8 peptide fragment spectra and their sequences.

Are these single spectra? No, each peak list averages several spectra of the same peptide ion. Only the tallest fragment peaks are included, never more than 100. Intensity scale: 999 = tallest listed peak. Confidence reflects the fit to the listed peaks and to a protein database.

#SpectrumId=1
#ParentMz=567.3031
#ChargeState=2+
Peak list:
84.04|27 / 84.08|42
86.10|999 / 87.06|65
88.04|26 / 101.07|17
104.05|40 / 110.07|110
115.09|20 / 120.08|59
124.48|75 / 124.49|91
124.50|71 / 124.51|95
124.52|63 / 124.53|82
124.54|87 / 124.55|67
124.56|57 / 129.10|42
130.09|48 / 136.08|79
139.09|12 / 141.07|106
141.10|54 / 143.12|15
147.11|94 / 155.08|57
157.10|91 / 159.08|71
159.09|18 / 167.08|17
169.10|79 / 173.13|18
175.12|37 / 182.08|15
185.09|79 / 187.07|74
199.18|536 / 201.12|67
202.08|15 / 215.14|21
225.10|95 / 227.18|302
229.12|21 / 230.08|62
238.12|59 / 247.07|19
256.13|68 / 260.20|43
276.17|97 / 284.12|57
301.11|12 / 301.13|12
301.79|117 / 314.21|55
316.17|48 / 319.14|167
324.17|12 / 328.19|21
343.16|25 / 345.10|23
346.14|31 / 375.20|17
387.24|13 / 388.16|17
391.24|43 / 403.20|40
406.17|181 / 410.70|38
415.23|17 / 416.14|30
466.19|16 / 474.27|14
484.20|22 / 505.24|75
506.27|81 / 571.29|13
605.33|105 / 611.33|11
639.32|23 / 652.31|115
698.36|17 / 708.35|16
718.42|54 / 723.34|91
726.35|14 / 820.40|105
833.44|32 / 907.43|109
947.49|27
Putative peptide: ILSPAFVSHY (confidence 99%)
Peak annotations: 86.10: imm. L/I; 110.07: imm. H; 120.08: imm. F; 136.08: imm. Y; 141.10: int PA-CO; 157.10: int SP-CO; 167.08: int SP-H2O; 169.10: int PA; 173.13: int LS-CO; 182.08: y1; 185.09: int SP; 199.18: a2; 201.12: int LS; 225.10: int SH; 227.18: b2; 238.12: int SPA-H2O; 256.13: int SPA; 301.13: y2-H2O; 314.21: b3; 316.17: int PAF; 319.14: y2; 324.17: int VSH; 388.16: y3-H2O; 403.20: int SPAF; 406.17: y3; 410.70: y7²⁺; 415.23: int PAFV; 505.24: y4; 639.32: int PAFVSH; 652.31: y5; 723.34: y6; 820.40: y7; 907.43: y8

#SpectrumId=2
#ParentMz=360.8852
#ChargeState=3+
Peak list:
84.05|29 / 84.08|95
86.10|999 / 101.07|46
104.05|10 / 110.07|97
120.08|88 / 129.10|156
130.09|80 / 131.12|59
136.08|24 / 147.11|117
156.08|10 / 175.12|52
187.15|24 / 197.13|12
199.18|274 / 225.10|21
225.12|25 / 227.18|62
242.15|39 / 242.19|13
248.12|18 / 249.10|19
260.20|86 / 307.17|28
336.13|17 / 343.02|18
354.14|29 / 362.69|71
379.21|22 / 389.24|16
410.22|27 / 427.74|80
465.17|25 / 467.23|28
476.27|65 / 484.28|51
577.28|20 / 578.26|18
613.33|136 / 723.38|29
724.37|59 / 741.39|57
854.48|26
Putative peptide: ILLQHSELK (confidence 99%)
Peak annotations: 84.05: imm. E-H2O; 84.08: imm. K-NH3; 86.10: imm. L/I; 101.07: imm. Q; 110.07: imm. H; 129.10: y1-H2O; 130.09: y1-NH3; 147.11: y1; 199.18: a2; 225.10: int HS; 227.18: b2; 242.15: int LQ; 242.19: y2-H2O; 260.20: y2; 307.17: y5²⁺; 336.13: int HSE-H2O; 354.14: int HSE; 362.69: y6-NH3²⁺; 379.21: int LQH; 389.24: y3; 427.74: y7²⁺; 467.23: int HSEL; 476.27: y4; 484.28: y8²⁺; 613.33: y5; 723.38: y6-H2O; 724.37: y6-NH3; 741.39: y6; 854.48: y7

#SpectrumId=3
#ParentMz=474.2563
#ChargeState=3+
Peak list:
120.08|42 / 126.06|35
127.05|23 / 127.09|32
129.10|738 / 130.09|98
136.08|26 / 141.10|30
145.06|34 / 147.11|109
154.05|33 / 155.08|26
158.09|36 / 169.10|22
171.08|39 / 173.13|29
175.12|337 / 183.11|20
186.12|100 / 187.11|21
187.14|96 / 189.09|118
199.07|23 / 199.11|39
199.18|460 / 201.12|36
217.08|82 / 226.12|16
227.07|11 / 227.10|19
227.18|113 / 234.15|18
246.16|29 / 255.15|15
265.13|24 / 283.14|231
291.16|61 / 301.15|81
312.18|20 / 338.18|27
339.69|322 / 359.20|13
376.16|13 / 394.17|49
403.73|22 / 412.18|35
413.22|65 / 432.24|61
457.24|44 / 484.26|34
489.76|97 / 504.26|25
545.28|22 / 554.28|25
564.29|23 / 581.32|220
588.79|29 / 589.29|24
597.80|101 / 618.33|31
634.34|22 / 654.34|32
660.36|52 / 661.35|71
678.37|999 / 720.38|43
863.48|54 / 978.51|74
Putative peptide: ILSEN(+0.98)GKPPATHR (confidence 99%)
Peak annotations: 141.10: int PA-CO; 158.09: y1-NH3; 169.10: int PA; 173.13: int LS-CO; 175.12: y1; 183.11: int LS-H2O; 186.12: int GK; 189.09: int SE-CO; 199.07: int SE-H2O; 199.18: a2; 201.12: int LS; 217.08: int SE; 227.18: b2; 291.16: y5²⁺; 301.15: int N(+0.98)GK; 312.18: y2; 339.69: y6²⁺; 403.73: y7²⁺; 413.22: y3; 432.24: y8²⁺; 484.26: y4; 489.76: y9²⁺; 504.26: int PPATH; 545.28: y10-H2O²⁺; 554.28: y10²⁺; 564.29: y5-NH3; 581.32: y5; 588.79: y11-H2O²⁺; 589.29: y11-NH3²⁺; 597.80: y11²⁺; 654.34: y12²⁺; 660.36: y6-H2O; 661.35: y6-NH3; 678.37: y6; 863.48: y8; 978.51: y9

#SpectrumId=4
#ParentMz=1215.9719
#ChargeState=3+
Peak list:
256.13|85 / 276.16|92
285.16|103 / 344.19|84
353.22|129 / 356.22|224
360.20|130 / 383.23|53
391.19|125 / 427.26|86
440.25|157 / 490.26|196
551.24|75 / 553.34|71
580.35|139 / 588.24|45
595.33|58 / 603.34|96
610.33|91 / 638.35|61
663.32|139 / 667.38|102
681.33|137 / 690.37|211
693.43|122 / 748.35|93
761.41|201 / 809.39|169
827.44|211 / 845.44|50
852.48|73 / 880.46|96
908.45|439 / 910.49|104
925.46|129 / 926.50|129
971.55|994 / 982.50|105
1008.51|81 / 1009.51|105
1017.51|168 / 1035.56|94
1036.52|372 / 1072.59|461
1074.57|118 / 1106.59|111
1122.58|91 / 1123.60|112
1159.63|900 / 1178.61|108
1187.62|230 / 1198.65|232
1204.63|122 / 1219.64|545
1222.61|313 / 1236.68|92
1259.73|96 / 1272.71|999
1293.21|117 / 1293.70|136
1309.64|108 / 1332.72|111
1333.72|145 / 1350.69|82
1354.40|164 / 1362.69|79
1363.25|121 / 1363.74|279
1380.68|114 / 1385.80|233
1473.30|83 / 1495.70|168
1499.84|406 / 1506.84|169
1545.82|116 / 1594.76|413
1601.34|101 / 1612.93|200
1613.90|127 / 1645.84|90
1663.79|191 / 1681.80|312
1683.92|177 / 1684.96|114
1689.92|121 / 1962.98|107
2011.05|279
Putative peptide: IDDHTVQVQWSADVSPALALNILSTPIASIVDEK (confidence 99%)
Peak annotations: 256.13: int SPA; 276.16: y2; 353.22: int PALA; 383.23: int TPIA; 391.19: y3; 490.26: y4; 580.35: int PALALN; 603.34: y5; 663.32: b6-H2O; 681.33: b6; 690.37: y6; 748.35: b13²⁺; 761.41: y7; 809.39: b7; 880.46: a8; 908.45: b8; 925.46: b17²⁺; 971.55: y9; 1008.51: b19-H2O²⁺; 1017.51: b19²⁺; 1036.52: b9; 1072.59: y10; 1159.63: y11; 1178.61: b22-H2O²⁺; 1187.62: b22²⁺; 1222.61: b10; 1272.71: y12; 1309.64: b11; 1380.68: b12; 1385.80: y13; 1495.70: b13; 1499.84: y14; 1594.76: b14; 1612.93: y15; 1663.79: b15-H2O; 1681.80: b15; 1962.98: b18

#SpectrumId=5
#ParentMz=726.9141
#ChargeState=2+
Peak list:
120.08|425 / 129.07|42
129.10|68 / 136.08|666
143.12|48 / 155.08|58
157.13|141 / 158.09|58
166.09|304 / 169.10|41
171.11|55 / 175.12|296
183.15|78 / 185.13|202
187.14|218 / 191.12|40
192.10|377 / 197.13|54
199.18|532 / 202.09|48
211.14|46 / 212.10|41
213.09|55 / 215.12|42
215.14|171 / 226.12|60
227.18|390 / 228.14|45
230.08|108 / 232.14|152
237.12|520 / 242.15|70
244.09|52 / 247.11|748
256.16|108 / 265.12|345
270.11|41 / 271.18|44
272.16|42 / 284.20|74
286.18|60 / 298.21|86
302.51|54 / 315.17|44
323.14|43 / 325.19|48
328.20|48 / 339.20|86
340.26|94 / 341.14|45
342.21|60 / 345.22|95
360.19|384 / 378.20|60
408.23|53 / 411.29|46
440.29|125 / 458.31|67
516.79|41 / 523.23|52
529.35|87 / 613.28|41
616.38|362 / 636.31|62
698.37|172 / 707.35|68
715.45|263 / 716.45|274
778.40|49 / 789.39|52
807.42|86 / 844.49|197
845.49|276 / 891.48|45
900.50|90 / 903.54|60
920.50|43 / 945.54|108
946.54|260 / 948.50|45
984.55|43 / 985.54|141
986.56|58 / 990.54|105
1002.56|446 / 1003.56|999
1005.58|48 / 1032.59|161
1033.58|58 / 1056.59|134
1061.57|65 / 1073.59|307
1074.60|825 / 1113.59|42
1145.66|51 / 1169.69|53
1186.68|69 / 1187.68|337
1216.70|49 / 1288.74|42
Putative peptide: IILAVGQHAELAAF (confidence 99%)
Peak annotations: 120.08: imm. F; 166.09: y1; 199.18: a2; 227.18: b2; 237.12: y2; 340.26: b3; 411.29: b4; 516.79: b10²⁺; 903.54: b9; 1032.59: b10; 1033.58: b10 M+1; 1145.66: b11; 1216.70: b12

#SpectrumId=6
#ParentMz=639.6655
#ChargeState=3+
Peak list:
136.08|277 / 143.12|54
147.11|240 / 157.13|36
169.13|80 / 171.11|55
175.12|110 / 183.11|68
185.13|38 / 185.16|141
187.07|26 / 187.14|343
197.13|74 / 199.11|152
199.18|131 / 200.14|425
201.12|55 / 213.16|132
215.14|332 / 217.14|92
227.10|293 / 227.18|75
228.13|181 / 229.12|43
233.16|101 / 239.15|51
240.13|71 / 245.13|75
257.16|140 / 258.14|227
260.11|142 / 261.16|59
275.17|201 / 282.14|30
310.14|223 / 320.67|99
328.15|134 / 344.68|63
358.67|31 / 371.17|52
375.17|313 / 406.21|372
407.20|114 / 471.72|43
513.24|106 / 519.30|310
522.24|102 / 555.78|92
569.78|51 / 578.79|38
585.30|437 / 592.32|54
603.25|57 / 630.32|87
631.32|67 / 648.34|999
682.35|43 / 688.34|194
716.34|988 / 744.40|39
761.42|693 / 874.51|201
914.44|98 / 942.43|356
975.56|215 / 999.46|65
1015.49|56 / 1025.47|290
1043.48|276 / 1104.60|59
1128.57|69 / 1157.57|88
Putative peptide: IERGEMPETLLEIMQK (confidence 99%)
Peak annotations: 147.11: y1; 187.07: int GE; 199.11: int PE-CO; 199.18: int LL-CO; 215.14: a2; 217.14: int IM-CO; 227.10: int PE; 227.18: int LL; 245.13: int IM; 257.16: y2-H2O; 258.14: y2-NH3; 260.11: int MQ; 275.17: y2; 310.14: int PET-H2O; 328.15: int PET; 358.67: b6²⁺; 406.21: y3; 407.20: b7²⁺; 471.72: b8²⁺; 513.24: b9-H2O²⁺; 519.30: y4; 522.24: b9²⁺; 569.78: b10-H2O²⁺; 578.79: b10²⁺; 585.30: b5; 592.32: y10-H2O²⁺; 630.32: y5-H2O; 631.32: y5-H2O M+1; 648.34: y5; 688.34: a6; 716.34: b6; 744.40: y6-NH3; 761.42: y6; 874.51: y7; 914.44: a8; 942.43: b8; 975.56: y8; 1015.49: a9; 1025.47: b9-H2O; 1043.48: b9; 1104.60: y9

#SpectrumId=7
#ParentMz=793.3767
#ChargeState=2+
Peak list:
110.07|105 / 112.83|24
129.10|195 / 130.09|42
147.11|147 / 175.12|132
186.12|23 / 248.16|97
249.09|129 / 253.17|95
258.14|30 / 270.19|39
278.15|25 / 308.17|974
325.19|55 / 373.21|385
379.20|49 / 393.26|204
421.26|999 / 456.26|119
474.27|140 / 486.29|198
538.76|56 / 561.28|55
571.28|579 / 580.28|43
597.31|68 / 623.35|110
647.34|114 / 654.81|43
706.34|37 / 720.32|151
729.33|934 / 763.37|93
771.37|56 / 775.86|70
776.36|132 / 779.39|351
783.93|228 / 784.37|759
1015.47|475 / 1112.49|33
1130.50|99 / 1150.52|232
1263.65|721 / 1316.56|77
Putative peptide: IRGEN(+0.98)GRYEMTMK (confidence 99%)
Peak annotations: 129.10: y1-H2O; 130.09: y1-NH3; 147.11: y1; 253.17: b2-NH3; 270.19: b2; 278.15: y2; 379.20: y3; 456.26: b4; 538.76: b9²⁺; 571.28: b5; 654.81: b11²⁺; 720.32: b12²⁺; 784.37: precursor-H2O²⁺; 1015.47: y8; 1112.49: y9-H2O; 1130.50: y9; 1316.56: y11

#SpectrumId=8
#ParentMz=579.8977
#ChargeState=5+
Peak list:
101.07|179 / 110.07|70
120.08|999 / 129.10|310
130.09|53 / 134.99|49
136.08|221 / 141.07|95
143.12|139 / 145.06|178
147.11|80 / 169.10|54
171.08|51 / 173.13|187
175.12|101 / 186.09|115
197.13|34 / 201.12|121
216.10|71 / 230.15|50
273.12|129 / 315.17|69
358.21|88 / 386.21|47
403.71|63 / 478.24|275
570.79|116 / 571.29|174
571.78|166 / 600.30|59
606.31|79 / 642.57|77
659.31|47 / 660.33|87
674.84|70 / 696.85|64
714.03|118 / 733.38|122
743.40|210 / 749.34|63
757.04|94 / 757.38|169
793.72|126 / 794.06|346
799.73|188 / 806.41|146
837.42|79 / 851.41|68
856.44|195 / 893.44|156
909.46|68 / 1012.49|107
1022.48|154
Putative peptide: ISGAGIQESHVHDVTITKESPNYRLGS (confidence 90%)
Peak annotations: 101.07: imm. Q; 110.07: imm. H; 136.08: imm. Y; 145.06: y2-H2O; 173.13: a2; 186.09: int GAG; 201.12: b2; 216.10: int SGA; 230.15: a3; 273.12: int SGAG; 358.21: a5; 386.21: b5; 403.71: y7²⁺; 600.30: b12-NH3²⁺; 606.31: y16³⁺; 714.03: y19³⁺; 733.38: y13²⁺; 757.04: y20³⁺; 757.38: b15-H2O²⁺; 799.73: y21³⁺; 806.41: y7; 837.42: y22³⁺; 856.44: y23³⁺; 893.44: y8; 1022.48: y9

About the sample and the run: Source species: Escherichia coli. Peptides were fragmented with HCD.